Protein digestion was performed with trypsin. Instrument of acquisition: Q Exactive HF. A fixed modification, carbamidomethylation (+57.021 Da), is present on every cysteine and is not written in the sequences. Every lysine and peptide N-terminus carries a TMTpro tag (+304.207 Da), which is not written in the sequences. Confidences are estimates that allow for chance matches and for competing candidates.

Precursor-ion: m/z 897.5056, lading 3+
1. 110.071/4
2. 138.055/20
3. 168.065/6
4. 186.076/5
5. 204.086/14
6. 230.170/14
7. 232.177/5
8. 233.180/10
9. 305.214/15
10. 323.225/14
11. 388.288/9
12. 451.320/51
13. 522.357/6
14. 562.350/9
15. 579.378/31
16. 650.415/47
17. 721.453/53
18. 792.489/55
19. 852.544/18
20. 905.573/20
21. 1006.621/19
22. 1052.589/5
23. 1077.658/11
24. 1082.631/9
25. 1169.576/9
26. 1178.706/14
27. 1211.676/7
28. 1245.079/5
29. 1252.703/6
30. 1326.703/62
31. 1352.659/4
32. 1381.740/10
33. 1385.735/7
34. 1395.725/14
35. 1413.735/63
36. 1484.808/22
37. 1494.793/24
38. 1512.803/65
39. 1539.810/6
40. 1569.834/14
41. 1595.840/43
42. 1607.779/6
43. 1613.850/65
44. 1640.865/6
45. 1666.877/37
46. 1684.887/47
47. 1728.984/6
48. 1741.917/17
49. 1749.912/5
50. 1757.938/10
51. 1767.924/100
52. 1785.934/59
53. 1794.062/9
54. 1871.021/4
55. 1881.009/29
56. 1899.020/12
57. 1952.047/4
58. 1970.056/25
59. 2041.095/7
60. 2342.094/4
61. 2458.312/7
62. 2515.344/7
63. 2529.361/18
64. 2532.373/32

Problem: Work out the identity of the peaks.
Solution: y1+ at 451.320 | y2+ at 579.378 | y3+ at 650.415 | y4+ at 721.453 | y5+ at 792.489 | y6+ at 905.573 | y7+ at 1006.621 | y8+ at 1077.658 | y9+ at 1178.706 | b2+ at 852.544 | b4+ at 1082.631 | b5+ at 1211.676 | b6+ at 1326.703 | b7+ at 1413.735 | b8+ at 1512.803 | b9+ at 1613.850 | b10+ at 1684.887 | b11+ at 1785.934 | b12+ at 1899.020 | b13+ at 1970.056 | b14+ at 2041.095 | y2-NH3+ at 562.350 | b7-H2O+ at 1395.725 | b8-H2O+ at 1494.793 | b9-H2O+ at 1595.840 | b10-H2O+ at 1666.877 | b11-H2O+ at 1767.924 | b12-H2O+ at 1881.009 | b13-H2O+ at 1952.047 | a7+ at 1385.735 | a8+ at 1484.808 | a11+ at 1757.938 | a12+ at 1871.021 | intact tag at 305.214

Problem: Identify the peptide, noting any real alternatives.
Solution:
1. KDTEEDSVTATLAAAQK	99%